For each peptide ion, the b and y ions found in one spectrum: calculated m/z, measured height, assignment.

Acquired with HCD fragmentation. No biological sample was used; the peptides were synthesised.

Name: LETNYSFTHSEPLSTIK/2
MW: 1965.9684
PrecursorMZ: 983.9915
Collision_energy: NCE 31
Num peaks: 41
147.113 40 y1
243.134 58 b2
260.197 26 y2
344.182 16 b3
361.245 20 y3
448.277 35 y4
458.225 14 b4
506.277 4 y9^2
556.801 2 y10^2
561.361 6 y5
621.288 16 b5
630.335 5 y11^2
655.288 4 b11^2
658.413 100 y6
673.851 9 y12^2
703.815 6 b12^2
708.320 5 b6
755.383 14 y13^2
760.357 3 b13^2
787.456 18 y7
812.404 14 y14^2
855.388 3 b7
862.928 36 y15^2
874.488 49 y8
927.449 6 y16^2
956.436 2 b8
1011.547 50 y9
1093.495 11 b9
1112.595 43 y10
1180.527 10 b10
1259.663 25 y11
1309.570 28 b11
1346.695 50 y12
1406.622 2 b12
1509.758 11 y13
1519.706 5 b13
1606.738 3 b14
1623.801 6 y14
1707.786 4 b15
1724.849 3 y15
1820.870 2 b16

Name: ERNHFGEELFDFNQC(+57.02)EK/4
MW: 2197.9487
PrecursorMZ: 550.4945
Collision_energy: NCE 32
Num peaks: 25
147.113 13 y1
269.130 2 b4^2
276.155 3 y2
339.647 1 y5^2
342.664 2 b5^2
371.175 5 b6^2
400.194 1 b3
413.182 3 y6^2
435.696 17 b7^2
436.186 22 y3
500.218 100 b8^2
537.253 12 b4
556.760 57 b9^2
564.245 11 y4
630.294 8 b10^2
678.288 25 y5
684.321 8 b5
687.807 48 b11^2
818.363 1 b13^2
825.356 9 y6
870.385 3 b7
940.383 8 y7
999.428 7 b8
1112.512 3 b9
1374.607 1 b11

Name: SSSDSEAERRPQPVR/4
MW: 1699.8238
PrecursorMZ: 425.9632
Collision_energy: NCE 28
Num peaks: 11
175.071 9 b2
175.119 2 y1
303.523 1 y7^3
370.216 1 y9^3
413.230 1 y10^3
442.241 18 y11^3
454.780 2 y7^2
480.583 13 y12^3
509.594 100 y13^3
538.605 45 y14^3
596.352 1 y5

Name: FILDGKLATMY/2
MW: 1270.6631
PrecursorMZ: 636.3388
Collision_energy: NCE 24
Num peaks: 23
182.081 26 y1
261.160 100 b2
313.122 17 y2
374.244 15 b3
414.169 6 y3
429.758 1 b8^2
480.282 4 b9^2
485.206 1 y4
489.271 9 b4
506.263 13 y9^2
545.802 8 b10^2
546.292 5 b5
562.805 3 y10^2
674.387 2 b6
726.385 1 y6
783.407 14 y7
787.471 2 b7
858.508 7 b8
898.434 30 y8
959.556 15 b9
1011.518 91 y9
1090.597 12 b10
1124.602 2 y10

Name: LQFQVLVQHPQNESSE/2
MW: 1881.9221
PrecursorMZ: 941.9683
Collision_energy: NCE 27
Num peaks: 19
235.092 11 y2
242.150 100 b2
322.124 6 y3
389.218 21 b3
517.277 21 b4
616.345 26 b5
729.429 13 b6
781.410 6 b13^2
790.321 52 y7
828.498 10 b7
927.380 39 y8
956.556 9 b8
1055.439 12 y9
1093.615 8 b9
1154.507 51 y10
1267.591 81 y11
1366.660 38 y12
1494.718 15 y13
1641.787 40 y14